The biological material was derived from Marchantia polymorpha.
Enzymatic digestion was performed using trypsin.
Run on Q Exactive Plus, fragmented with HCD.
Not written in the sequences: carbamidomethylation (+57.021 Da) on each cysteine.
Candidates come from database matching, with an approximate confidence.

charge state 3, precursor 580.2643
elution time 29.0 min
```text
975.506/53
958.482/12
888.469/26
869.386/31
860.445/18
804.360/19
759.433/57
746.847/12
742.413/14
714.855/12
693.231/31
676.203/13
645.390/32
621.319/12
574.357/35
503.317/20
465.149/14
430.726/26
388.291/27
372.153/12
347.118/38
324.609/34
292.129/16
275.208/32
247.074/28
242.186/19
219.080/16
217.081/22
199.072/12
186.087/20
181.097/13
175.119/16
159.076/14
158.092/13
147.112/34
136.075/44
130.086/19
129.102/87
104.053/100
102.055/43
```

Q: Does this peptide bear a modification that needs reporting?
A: Yes, the peptide bears deamidation on N2 and oxidation on M4.

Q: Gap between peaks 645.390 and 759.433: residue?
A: Gap: 114.043 | Match: asparagine (N) | Residue mass: 114.043

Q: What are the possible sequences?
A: MN[Deamidated]AM[Oxidation]NNASENAADLKK, secure

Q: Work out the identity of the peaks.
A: 147.112 y(1) | 275.208 y(2) | 388.291 y(3) | 503.317 y(4) | 574.357 y(5) | 645.390 y(6) | 759.433 y(7) | 888.469 y(8) | 975.506 y(9) | 746.847 y(14)++ | 804.360 y(15)++ | 247.074 b(2) | 465.149 b(4) | 693.231 b(6) | 129.102 y(1)-H2O | 130.086 y(1)-NH3 | 742.413 y(7)-NH3 | 958.482 y(9)-NH3 | 714.855 y(14)-CH4SO++ | 676.203 b(6)-NH3 | 219.080 a(2) | 158.092 internal NA-CO | 159.076 internal AS | 186.087 internal NA | 199.072 internal SE-H2O | 217.081 internal SE | 242.186 internal LK | 372.153 internal NAAD | 102.055 imm E | 104.053 imm M

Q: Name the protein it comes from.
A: F-ATPase gamma subunit (Mp_5g19870, A0AAF6BK76), residues 340 to 355 (shared; other genes: 1).

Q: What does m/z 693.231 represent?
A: The ion b(6) gives the peak at m/z 693.231; it corresponds to the first 6 residues (MNAMNN), charge 1+.